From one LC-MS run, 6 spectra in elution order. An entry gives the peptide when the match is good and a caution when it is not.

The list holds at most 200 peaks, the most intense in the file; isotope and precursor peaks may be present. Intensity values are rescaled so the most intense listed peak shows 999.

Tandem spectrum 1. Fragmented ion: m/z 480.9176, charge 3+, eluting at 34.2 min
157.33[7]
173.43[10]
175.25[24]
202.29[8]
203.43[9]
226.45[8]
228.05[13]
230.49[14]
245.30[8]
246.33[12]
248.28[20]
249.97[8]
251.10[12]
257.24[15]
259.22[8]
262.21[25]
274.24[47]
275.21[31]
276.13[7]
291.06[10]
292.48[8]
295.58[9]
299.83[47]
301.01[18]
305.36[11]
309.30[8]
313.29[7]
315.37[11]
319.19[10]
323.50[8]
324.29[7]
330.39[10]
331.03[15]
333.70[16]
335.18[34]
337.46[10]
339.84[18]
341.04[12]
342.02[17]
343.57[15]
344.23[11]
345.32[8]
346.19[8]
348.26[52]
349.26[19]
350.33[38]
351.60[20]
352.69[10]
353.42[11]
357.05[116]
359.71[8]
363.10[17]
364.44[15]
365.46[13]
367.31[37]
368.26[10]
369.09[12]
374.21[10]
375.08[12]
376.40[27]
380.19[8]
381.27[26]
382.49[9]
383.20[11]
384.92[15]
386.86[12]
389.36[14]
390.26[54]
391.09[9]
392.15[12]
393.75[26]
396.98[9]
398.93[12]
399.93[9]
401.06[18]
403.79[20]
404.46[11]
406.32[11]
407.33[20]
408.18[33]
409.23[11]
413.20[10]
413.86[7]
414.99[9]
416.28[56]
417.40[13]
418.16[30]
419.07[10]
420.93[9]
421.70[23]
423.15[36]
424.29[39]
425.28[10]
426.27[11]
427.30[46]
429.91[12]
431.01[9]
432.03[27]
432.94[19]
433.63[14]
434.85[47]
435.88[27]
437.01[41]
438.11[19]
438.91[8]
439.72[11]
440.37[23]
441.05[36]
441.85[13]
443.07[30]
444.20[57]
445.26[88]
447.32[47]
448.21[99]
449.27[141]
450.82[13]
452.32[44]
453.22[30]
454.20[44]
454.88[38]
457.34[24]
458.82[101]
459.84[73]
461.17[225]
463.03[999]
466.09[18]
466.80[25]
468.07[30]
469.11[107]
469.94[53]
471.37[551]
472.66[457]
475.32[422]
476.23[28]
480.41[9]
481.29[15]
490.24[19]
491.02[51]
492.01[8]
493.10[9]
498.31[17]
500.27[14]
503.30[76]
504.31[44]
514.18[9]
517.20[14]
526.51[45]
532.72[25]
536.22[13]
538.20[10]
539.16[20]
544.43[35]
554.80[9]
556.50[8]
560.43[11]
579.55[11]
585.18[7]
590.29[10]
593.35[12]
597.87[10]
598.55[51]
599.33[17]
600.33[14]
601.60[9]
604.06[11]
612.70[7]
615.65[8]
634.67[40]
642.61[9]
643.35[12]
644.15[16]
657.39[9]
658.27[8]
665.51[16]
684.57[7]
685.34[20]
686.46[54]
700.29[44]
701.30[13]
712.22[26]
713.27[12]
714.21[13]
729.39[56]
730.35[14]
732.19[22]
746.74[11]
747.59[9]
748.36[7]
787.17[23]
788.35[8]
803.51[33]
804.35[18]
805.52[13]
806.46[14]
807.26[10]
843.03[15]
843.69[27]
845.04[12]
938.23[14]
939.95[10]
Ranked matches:
- [+229.1629]-SSVPENHAQSR	favoured
Marked peaks:
262.21 y(2)
357.05 y(6)++
390.26 y(3)
391.09 y(3) M+1
444.20 y(4)-NH3
461.17 y(4)
475.32 a(3)
503.30 b(3)
729.39 b(5)
730.35 b(5) M+1

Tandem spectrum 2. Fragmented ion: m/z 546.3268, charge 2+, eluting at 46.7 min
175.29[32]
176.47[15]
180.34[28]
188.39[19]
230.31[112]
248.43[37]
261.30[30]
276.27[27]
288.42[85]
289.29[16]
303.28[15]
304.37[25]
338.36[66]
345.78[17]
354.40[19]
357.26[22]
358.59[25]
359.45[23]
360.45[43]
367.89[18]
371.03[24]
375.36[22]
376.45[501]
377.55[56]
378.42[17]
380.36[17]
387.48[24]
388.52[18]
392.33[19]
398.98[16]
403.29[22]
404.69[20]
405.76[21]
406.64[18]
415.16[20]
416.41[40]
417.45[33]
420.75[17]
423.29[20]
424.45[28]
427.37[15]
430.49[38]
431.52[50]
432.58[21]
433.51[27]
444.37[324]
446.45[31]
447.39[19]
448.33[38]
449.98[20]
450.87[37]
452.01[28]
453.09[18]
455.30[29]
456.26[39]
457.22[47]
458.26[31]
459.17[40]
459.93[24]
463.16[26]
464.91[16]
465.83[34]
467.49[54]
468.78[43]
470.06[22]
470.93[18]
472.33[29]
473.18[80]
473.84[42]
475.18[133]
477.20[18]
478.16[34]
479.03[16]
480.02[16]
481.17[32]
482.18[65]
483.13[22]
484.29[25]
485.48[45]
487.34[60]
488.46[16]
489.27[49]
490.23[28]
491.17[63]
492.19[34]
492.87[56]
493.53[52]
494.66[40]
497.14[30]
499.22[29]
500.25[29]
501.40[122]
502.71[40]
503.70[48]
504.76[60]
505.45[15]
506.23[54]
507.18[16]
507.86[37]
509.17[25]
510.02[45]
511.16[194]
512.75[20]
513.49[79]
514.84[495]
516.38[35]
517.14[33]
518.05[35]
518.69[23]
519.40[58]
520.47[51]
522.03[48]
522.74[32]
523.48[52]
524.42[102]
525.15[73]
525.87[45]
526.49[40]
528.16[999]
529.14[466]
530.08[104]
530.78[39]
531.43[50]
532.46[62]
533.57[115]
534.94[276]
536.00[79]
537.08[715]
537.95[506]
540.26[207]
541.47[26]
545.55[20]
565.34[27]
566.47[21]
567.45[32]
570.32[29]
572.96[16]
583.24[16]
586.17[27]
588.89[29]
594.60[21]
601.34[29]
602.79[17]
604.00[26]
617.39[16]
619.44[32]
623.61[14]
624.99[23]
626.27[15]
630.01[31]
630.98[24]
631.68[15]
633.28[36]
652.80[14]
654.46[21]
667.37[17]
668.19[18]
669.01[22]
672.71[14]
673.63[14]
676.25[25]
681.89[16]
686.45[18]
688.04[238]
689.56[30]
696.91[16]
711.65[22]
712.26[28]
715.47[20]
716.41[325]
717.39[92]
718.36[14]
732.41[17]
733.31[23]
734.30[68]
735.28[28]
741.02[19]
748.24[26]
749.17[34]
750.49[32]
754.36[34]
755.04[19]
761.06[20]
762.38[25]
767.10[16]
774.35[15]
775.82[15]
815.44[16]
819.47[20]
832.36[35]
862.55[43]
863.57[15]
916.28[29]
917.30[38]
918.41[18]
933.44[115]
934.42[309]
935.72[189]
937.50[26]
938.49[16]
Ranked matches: no reliable match

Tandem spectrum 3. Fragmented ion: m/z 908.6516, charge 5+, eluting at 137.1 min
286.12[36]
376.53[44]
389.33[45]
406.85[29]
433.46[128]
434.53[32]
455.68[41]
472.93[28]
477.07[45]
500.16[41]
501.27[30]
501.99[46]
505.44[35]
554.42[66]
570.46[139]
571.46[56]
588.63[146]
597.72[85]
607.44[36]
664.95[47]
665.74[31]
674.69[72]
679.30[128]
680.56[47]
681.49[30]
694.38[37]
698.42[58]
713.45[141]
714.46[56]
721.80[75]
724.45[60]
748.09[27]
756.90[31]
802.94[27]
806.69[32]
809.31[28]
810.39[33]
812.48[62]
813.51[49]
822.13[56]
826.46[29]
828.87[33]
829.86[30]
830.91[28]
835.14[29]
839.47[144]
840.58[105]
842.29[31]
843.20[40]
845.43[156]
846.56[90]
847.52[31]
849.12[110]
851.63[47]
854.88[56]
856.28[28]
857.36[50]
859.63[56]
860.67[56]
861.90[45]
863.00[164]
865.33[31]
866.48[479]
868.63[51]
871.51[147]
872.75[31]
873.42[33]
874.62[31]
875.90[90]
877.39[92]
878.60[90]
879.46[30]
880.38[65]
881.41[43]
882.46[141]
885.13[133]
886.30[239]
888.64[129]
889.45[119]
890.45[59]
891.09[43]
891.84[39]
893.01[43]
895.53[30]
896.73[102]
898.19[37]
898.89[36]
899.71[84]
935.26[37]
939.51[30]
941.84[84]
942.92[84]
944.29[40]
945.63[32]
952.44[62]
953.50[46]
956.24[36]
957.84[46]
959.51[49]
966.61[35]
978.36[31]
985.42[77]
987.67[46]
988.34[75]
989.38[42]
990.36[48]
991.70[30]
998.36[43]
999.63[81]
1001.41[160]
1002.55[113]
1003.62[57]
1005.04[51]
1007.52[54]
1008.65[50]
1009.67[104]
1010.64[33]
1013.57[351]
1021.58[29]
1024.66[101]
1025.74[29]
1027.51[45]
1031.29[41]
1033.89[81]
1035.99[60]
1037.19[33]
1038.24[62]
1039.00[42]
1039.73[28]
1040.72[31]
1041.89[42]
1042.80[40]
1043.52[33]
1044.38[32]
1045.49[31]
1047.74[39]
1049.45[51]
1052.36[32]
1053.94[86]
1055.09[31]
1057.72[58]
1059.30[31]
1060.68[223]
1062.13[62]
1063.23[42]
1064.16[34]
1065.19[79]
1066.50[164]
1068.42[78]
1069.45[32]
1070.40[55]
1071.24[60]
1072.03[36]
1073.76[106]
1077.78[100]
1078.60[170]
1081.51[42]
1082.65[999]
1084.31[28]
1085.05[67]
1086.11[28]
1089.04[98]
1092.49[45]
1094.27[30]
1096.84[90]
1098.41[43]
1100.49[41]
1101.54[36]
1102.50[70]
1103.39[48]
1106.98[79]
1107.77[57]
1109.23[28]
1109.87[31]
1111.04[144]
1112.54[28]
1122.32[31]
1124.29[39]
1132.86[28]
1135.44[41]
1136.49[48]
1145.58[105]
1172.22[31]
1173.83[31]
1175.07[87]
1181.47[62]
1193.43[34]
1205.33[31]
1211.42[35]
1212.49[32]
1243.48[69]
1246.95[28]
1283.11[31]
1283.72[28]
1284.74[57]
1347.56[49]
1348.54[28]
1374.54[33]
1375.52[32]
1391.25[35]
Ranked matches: no confident match

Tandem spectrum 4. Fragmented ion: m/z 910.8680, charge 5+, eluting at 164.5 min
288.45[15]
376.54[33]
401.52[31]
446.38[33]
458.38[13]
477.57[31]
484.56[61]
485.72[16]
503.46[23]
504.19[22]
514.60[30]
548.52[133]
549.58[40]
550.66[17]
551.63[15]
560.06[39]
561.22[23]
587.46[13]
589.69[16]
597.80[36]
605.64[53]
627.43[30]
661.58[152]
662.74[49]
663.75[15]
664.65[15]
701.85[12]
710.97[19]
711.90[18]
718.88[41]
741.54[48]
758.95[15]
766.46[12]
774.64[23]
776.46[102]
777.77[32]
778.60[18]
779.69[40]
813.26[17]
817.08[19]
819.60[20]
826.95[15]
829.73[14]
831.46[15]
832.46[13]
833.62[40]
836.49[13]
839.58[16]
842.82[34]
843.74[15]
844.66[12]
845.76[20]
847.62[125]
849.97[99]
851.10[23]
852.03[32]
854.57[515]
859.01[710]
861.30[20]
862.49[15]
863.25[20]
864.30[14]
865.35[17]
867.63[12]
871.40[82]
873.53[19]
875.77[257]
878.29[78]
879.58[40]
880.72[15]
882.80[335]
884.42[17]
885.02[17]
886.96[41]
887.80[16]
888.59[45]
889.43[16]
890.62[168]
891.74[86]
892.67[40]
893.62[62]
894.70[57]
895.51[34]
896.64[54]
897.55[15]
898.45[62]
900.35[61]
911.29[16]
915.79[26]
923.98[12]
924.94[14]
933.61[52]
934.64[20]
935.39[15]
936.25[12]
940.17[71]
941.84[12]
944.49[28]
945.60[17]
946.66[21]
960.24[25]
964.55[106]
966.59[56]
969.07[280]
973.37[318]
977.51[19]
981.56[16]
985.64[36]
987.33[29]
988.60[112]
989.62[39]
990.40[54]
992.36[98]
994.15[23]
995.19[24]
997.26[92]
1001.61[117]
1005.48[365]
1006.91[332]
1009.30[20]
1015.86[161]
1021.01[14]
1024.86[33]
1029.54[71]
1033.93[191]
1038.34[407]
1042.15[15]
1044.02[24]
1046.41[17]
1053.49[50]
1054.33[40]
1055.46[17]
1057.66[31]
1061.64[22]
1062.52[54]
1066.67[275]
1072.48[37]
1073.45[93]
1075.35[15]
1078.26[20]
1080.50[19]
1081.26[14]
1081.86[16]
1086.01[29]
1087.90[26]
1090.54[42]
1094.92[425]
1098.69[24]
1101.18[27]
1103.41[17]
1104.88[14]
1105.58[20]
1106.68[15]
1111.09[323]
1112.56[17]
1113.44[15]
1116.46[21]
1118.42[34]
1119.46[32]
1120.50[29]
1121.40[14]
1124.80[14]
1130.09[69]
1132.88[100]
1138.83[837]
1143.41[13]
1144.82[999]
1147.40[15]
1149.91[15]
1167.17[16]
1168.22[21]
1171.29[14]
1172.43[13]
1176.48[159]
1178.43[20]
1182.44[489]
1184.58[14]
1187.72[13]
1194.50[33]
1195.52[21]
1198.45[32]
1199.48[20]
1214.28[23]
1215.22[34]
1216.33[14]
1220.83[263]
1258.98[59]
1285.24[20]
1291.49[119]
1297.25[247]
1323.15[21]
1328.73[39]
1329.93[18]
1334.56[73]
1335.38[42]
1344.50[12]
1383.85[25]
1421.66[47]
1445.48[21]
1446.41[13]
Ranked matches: no reliable match

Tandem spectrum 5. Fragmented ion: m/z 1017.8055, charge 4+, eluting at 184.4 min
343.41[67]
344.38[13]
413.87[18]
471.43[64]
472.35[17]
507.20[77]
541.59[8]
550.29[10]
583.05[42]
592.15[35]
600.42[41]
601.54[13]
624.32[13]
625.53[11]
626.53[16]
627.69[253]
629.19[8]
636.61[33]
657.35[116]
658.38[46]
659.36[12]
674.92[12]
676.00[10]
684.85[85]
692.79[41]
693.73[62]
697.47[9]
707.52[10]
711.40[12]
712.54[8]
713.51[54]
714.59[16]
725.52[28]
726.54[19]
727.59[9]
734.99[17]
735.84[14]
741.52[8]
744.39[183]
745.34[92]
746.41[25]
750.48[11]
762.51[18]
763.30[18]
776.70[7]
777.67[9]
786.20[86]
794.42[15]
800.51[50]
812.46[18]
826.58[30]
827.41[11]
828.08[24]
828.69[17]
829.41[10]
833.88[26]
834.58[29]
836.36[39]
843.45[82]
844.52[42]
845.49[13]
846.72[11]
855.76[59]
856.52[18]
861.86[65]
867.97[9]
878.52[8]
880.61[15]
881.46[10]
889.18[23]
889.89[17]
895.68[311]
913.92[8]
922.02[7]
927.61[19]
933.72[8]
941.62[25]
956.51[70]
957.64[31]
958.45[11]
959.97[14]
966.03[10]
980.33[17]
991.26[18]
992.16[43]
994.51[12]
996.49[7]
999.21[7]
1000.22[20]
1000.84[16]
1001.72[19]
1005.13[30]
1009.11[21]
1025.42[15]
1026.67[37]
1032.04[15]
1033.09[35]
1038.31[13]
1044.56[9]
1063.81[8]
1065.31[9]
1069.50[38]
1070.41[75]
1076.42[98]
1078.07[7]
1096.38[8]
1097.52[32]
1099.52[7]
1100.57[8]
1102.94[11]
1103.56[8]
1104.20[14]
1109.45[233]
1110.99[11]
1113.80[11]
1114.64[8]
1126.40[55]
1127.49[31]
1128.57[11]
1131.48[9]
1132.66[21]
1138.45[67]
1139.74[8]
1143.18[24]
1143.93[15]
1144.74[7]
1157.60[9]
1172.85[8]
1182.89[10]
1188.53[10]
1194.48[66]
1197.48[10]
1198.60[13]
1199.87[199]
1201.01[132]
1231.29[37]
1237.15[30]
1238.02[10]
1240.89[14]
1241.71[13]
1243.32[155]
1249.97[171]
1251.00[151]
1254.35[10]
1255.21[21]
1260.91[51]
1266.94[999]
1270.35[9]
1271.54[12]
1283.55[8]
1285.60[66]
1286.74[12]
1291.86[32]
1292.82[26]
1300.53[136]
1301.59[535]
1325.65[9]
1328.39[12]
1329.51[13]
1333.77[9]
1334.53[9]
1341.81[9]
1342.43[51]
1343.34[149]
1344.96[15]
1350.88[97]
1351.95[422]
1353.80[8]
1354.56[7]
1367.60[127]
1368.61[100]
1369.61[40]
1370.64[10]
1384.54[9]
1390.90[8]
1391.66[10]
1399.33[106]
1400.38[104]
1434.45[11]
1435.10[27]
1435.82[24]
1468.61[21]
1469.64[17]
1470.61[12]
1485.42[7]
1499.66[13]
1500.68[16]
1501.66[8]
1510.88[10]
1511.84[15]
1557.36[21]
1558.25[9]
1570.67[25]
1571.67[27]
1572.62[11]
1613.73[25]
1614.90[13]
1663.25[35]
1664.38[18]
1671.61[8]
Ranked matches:
- [+229.1629]-SSPVIIDASTAIDAPSNLRFLTTTPNSLLVSWQAPR	secure
Modified residues: a TMT 6/10/11-plex tag on the N-terminus
Mass error: +0.8 ppm
Matched intensity: 25%
Order taken from the database: S1-V4, A8-A11, D13-A14, P15-F20, P25-L28, W32-R36
Marked peaks:
600.42 b(4)
601.54 b(4) M+1
657.35 y(5)
658.38 y(5) M+1
684.85 y(12)++
713.51 b(5)
714.59 b(5) M+1
744.39 y(6)
745.34 y(6) M+1
786.20 b(14)++
826.58 b(6)
827.41 b(6) M+1
843.45 y(7)
844.52 y(7) M+1
895.68 y(24)+++
941.62 b(7)
956.51 y(8)
957.64 y(8) M+1
1143.18 b(20)++
1199.87 b(21)++
1249.97 y(22)++
1300.53 b(23)++
1367.60 y(12)
1368.61 y(12) M+1
1399.33 y(25)++

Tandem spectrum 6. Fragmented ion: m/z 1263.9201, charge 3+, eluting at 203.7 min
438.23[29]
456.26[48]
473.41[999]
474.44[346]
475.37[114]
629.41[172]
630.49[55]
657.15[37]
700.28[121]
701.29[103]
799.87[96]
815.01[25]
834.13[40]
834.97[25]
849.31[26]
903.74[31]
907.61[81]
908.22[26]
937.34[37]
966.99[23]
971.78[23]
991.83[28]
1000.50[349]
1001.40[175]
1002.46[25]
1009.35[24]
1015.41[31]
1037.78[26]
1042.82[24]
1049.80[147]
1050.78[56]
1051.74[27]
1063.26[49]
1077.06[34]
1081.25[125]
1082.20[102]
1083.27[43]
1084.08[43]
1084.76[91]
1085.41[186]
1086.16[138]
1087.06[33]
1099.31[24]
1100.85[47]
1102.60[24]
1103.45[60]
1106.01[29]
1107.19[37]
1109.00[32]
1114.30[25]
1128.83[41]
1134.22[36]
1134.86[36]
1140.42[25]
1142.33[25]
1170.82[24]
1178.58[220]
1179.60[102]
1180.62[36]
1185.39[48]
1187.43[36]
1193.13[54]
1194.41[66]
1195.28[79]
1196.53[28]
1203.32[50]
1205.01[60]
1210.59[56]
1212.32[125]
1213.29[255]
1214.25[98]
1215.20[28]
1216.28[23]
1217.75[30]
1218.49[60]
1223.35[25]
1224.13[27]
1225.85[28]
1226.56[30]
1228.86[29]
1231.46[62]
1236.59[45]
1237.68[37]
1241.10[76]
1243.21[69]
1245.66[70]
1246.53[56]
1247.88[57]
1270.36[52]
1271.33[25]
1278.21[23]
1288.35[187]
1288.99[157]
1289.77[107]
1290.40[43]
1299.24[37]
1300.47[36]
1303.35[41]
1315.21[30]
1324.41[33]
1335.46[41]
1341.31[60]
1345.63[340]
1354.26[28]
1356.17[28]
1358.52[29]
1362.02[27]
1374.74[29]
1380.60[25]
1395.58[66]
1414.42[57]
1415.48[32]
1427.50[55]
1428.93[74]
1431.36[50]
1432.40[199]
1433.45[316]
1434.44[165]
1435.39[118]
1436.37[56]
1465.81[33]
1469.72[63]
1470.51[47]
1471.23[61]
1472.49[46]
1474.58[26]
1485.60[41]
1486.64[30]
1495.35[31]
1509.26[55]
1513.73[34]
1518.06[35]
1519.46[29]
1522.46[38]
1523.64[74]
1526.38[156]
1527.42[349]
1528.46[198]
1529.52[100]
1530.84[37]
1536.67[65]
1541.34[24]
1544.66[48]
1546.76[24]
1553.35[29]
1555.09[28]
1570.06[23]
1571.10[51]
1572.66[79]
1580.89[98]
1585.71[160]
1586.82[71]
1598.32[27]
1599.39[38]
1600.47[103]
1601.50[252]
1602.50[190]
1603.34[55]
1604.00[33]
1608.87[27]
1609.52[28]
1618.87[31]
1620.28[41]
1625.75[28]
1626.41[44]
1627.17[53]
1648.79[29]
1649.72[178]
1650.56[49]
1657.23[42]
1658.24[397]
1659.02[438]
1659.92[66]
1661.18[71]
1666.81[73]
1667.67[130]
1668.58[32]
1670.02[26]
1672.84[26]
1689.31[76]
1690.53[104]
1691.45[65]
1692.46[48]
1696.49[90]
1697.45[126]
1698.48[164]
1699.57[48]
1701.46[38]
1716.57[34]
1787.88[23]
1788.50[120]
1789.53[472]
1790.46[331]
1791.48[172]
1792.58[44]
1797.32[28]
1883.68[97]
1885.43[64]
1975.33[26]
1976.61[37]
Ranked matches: unassigned

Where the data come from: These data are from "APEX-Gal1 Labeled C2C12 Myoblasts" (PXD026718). The sample comes from Mus musculus. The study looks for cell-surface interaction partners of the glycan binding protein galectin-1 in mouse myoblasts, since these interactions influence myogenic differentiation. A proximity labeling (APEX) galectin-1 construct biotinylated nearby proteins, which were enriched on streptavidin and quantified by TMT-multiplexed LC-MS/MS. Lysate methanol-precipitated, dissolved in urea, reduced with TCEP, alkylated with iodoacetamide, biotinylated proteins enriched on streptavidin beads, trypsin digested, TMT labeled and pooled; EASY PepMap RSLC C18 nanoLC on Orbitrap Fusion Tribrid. Experimental condition: strain: C2C12; material: myoblast cells; treatment: APEX-galectin-1 proximity labeling; extract: streptavidin enrichment of biotinylated proteins. Proteins were cut into peptides with trypsin. Data were collected with CID fragmentation on Orbitrap Fusion. Fragment tolerance: 0.5 m/z.